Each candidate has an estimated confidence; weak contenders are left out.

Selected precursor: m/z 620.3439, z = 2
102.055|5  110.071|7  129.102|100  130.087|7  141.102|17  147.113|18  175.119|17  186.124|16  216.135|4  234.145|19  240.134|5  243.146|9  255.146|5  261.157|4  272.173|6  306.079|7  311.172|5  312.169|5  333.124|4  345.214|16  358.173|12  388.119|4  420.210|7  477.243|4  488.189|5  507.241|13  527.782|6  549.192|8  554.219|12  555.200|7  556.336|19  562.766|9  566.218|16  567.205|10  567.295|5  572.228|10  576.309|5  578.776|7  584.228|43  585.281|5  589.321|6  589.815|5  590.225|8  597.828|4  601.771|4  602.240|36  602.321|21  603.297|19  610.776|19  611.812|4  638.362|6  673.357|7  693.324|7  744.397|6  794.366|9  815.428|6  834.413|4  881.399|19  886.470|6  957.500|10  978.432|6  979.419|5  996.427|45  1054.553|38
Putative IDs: {"K[+57.0215]PAAAAAPGTAEK": "toss-up, 50%", "[+57.0215]-KPAAAAAPGTAEK": "toss-up, 40%"}
Species: Homo sapiens
Explained peaks (top candidate): {"147.11": "y1", "602.32": "y6", "673.36": "y7", "744.40": "y8", "815.43": "y9", "886.47": "y10", "957.50": "y11", "1054.55": "y12", "527.78": "y12++", "638.36": "b7", "129.10": "y1-H2O", "130.09": "y1-NH3", "585.28": "y6-NH3", "311.17": "b7-NH3++", "102.06": "immonium E"}

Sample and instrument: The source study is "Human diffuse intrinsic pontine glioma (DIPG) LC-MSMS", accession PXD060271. Organism(s): Homo sapiens. Proteins were digested with trypsin. Fragmentation was carried out by HCD, with Q Exactive HF as the instrument.